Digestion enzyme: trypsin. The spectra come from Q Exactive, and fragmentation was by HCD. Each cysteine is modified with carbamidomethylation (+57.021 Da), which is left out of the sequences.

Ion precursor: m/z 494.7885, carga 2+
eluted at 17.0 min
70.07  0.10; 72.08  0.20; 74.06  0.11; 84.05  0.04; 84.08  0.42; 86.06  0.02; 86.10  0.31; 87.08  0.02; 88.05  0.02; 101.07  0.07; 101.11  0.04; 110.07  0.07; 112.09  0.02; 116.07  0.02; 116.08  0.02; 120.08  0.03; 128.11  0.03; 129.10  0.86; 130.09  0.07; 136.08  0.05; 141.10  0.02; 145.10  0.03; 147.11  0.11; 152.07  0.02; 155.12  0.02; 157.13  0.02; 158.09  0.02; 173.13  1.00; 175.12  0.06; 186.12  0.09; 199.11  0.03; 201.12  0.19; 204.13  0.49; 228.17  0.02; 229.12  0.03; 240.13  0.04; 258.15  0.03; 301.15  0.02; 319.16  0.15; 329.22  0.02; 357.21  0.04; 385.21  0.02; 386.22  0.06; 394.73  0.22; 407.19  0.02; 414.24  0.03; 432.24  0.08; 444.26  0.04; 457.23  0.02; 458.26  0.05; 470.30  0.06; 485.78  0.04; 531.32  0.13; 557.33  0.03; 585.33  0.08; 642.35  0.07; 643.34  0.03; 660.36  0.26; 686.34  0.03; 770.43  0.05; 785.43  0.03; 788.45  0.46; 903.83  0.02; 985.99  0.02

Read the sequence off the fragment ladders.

The precursor ion (m/z 494.7885, charge 2+) has a neutral mass of 987.562 Da.

y ladder as read from the C-terminus, with water plus a proton (19.018) as the base:
y1 147.11: +128.09 = K
y2 204.13: +57.02 = G
y3 319.16: +115.03 = D
y4 432.24: +113.08 = L/I
y5 531.32: +99.08 = V
y6 660.36: +129.04 = E
y7 788.45: +128.09 = K
From the final y ion to the full peptide (MH+): 200.12 = a gap that could be L/I + S, or T + V

b ions: N-terminus first, starting mass one proton (1.007):
b2 201.12: +200.11 = a gap that could be L/I + S, or T + V
b3 329.22: +128.10 = K
b4 458.26: +129.04 = E
b5 557.33: +99.07 = V
b7 785.43: +228.10 = a gap that could be D + L/I, or E + V, or M + P, or N + N
Whole peptide (MH+, less water) minus the last b ion: 185.13 = a gap that could be G + K

What the steps support is [200.11]KEVLDGK; they leave the rest open. I and L are not distinguished.

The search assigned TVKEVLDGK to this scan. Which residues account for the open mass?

TV weighs 200.116, for the gap of 200.11.
Total: 987.560 Da calculated, 987.562 Da from the precursor.

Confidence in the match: confident
What each peak is:
y1	147.11
y2	204.13
y3	319.16
y4	432.24
y5	531.32
y6	660.36
y7	788.45
y7++	394.73
y8++	444.26
b2	201.12
b3	329.22
b4	458.26
b5	557.33
b7	785.43
y1-H2O	129.10
y1-NH3	130.09
y2-H2O	186.12
y3-H2O	301.15
y4-H2O	414.24
y6-H2O	642.35
y6-NH3	643.34
y7-H2O	770.43
y7-NH3++	386.22
a1	74.06
a2	173.13
precursor-H2O++	485.78
internal VK	228.17
internal EV	229.12
internal KE-H2O	240.13
internal KE	258.15
internal VKE	357.21
internal VLDG	385.21
internal EVLD	457.23
internal KEVL	470.30
immonium V	72.08
immonium E-H2O	84.05
immonium K-NH3	84.08
immonium L/I	86.10
immonium K	101.11